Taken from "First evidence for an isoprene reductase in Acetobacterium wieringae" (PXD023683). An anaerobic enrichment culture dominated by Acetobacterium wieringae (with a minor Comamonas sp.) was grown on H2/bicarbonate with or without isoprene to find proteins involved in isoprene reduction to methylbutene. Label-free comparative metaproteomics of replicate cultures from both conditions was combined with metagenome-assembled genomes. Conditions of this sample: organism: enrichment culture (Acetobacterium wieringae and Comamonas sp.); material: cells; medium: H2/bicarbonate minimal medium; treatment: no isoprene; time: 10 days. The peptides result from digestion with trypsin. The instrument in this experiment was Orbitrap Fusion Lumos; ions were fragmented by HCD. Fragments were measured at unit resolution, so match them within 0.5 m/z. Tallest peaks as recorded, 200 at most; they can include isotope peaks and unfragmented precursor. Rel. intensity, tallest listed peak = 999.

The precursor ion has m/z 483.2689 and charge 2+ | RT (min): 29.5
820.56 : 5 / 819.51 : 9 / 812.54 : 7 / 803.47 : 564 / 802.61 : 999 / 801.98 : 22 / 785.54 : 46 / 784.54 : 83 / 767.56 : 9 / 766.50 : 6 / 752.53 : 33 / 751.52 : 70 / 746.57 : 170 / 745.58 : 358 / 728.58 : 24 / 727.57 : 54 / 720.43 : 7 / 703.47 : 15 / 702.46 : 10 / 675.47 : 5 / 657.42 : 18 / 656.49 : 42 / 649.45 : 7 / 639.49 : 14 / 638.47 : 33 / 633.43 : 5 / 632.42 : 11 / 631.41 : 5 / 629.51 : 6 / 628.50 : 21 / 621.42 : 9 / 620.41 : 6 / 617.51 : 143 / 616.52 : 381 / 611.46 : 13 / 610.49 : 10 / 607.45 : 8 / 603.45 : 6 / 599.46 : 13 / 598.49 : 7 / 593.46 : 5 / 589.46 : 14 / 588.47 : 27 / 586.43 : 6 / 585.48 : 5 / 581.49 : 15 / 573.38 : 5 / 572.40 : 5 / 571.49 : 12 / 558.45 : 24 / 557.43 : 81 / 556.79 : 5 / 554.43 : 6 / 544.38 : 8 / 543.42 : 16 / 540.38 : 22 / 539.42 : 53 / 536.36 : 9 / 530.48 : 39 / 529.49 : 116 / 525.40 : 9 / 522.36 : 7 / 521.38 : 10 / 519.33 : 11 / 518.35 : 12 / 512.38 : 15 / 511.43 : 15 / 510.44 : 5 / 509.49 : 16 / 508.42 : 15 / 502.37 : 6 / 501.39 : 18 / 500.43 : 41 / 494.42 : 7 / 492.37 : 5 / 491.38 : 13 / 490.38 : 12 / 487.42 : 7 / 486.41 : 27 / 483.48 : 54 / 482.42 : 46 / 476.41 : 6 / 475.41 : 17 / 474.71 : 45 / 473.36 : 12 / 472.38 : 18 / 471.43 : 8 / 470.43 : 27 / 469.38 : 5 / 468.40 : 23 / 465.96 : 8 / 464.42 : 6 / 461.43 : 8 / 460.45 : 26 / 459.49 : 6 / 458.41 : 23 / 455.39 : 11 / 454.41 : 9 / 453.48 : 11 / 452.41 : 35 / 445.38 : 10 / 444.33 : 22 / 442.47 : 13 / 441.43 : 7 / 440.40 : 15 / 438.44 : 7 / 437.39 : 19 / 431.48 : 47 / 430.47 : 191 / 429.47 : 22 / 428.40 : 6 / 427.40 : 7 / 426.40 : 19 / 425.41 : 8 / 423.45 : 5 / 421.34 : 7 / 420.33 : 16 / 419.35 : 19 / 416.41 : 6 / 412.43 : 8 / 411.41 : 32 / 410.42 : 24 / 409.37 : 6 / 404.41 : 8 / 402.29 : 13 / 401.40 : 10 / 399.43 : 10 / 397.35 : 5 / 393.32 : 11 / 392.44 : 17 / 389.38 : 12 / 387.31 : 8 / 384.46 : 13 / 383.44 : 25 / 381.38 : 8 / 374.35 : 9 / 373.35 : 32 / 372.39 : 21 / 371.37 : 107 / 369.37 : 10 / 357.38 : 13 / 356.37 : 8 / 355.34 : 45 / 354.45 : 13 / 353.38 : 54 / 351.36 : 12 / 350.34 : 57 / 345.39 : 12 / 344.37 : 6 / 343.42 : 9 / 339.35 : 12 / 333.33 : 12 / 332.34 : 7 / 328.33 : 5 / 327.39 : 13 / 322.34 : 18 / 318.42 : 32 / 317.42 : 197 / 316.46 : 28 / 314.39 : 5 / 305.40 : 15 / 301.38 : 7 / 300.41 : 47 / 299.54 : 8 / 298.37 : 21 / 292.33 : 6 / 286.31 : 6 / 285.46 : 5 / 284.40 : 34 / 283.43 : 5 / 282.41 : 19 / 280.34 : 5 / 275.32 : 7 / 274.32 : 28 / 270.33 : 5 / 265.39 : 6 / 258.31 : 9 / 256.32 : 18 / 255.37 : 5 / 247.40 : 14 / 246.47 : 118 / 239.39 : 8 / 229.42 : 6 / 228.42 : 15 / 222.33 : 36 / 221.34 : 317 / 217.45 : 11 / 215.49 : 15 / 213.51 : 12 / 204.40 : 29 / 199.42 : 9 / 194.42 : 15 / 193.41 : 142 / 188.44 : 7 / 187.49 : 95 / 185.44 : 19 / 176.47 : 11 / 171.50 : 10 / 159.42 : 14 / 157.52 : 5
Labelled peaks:
- 221.34: b2
- 246.47: y2
- 317.42: y3
- 350.34: b3
- 351.36: b3 iso1
- 430.47: y4
- 431.48: y4 iso1
- 529.49: y5
- 530.48: y5 iso1
- 616.52: y6
- 617.51: y6 iso1
- 727.57: y7-H2O
- 745.58: y7
- 746.57: y7 iso1
- 784.54: y8-H2O
- 802.61: y8
- 803.47: y8 iso1
Rank 1: YGESVLAVK
Estimated probability: 99%
Lower-ranked matches: n/a
Mods: none
Molecular formula: C44H72N10O14
Theoretical neutral mass: 964.5229 Da
Backbone bonds with an ion: 7 of 8
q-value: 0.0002
Neutral mass: 964.523 Da